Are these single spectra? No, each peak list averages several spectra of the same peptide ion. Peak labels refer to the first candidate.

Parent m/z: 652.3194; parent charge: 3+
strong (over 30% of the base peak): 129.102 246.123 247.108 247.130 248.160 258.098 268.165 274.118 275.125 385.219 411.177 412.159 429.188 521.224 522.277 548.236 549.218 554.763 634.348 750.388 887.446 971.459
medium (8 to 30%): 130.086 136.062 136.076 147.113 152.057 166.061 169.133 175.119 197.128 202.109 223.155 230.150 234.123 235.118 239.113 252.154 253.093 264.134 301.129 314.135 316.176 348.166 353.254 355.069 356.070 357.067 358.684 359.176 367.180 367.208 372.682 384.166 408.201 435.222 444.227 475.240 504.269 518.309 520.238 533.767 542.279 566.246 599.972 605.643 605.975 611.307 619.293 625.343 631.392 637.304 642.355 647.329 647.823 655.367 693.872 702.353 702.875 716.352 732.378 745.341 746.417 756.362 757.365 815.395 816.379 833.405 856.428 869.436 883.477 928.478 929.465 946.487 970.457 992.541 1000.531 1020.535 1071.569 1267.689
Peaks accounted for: 129.102 y1-H2O, 130.086 y1-NH3, 136.076 immonium Y, 147.113 y1, 230.150 y2-H2O, 248.160 y2, 264.134 a2, 274.118 b2-H2O, 367.180 y6-NH3^2, 367.208 y3-H2O, 385.219 y3, 411.177 b3-H2O, 412.159 b3-NH3, 429.188 b3, 435.222 y7-H2O^2, 444.227 y7^2, 504.269 y4-H2O, 522.277 y4, 619.293 y5-H2O, 637.304 y5, 655.367 y11^2, 732.378 y6-H2O, 750.388 y6, 869.436 y7-H2O, 887.446 y7, 1000.531 y8
Call: QYHH(ph)PLVIHLDHHTK
Estimated probability: 99%
Alternatives: n/a
Mods: phosphorylation on H4
Chemical formula: C86H128N27O24P
Matched intensity: 32%

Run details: The sample was sourced from Escherichia coli. Fragmentation used: HCD.